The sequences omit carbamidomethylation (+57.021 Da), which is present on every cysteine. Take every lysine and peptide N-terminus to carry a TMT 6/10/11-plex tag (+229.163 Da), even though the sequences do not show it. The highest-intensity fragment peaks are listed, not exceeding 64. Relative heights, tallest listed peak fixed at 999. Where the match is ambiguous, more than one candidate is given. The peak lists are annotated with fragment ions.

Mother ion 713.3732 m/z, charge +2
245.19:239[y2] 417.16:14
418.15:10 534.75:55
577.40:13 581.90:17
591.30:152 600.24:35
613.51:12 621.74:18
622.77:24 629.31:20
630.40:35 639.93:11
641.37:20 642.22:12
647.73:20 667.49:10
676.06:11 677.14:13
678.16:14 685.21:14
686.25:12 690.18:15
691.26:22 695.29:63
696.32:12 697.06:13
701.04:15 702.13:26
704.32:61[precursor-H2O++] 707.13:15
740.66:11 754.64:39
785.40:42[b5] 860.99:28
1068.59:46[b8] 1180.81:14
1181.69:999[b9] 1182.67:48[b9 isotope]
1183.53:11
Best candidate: ELQNAPDAIPE (65%)
Precursor neutral mass: 1424.732 Da

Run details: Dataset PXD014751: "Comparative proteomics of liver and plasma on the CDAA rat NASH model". The analysed material came from Rattus norvegicus. Recorded for this sample: strain: Han Wistar (RjHan:WI); time: 12 weeks on diet; diet: CDAA and CSAA animals mixed in one TMT plex. Protease: trypsin. Data were collected with CID fragmentation on Orbitrap Fusion Lumos. Fragment masses are of low resolution, good to about 0.5 m/z.